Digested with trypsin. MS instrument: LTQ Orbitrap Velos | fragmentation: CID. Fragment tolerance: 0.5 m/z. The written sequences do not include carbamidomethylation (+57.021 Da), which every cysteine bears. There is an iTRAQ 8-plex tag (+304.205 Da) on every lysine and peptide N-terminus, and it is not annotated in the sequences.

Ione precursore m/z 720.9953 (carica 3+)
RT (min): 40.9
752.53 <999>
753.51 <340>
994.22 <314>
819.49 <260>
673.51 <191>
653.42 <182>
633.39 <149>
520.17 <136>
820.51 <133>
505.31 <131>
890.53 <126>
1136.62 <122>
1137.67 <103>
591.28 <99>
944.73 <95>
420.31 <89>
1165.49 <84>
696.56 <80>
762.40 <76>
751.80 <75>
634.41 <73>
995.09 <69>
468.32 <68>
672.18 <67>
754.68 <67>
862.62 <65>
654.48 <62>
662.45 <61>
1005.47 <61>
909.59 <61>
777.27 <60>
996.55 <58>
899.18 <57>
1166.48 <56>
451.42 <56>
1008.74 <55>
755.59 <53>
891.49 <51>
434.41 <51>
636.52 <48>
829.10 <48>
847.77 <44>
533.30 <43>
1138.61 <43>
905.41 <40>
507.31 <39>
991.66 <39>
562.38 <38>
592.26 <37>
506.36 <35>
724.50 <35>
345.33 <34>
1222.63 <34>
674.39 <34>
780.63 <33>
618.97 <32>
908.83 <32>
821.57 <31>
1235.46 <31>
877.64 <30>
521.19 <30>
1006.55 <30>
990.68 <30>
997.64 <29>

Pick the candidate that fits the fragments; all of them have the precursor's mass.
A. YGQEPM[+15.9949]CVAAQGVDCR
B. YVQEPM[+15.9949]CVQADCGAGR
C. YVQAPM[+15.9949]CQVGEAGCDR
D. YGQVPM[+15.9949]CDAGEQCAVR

Choose D, YGQVPM[+15.9949]CDAGEQCAVR. How many b and y ions does each candidate match? 4 for A, 3 for B, 4 for C and 14 for D.

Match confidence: 99%
Peak identities: 345.33 is y3 +AVR | 505.31 is y4 +C | 633.39 is y5 +Q | 762.40 is y6 +E | 819.49 is y7 +G | 890.53 is y8 +A | 1005.47 is y9 +D | 1165.49 is y10 +C | 468.32 is b1 +Y | 653.42 is b3 +GQ | 752.53 is b4 +V | 996.55 is b6 +PM[+15.9949] | 944.73 is b14(2+) | 994.22 is b15(2+) +V | 696.56 is y12-18(2+) | 507.31 is b2-18 | 724.50 is a4 | 506.36 is y4 isotope | 634.41 is y5 isotope | 654.48 is b3 isotope | 753.51 is b4 isotope | 820.51 is y7 isotope | 891.49 is y8 isotope | 997.64 is b6 isotope | 1006.55 is y9 isotope | 1166.48 is y10 isotope